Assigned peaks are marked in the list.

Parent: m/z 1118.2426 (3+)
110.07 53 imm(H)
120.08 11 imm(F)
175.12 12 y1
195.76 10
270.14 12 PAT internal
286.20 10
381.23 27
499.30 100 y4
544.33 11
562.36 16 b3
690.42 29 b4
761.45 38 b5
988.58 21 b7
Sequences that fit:
#1 [+304.2071]-ASVQAINVFHPATYFGMDVSAVEDPVQR [60%]
#2 something unlisted [40%]

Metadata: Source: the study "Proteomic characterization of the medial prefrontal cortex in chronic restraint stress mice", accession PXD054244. Sample from Mus musculus. Experimental condition: material: medial prefrontal cortex. Protein cleavage by trypsin. The measurements were made on Orbitrap Fusion Lumos.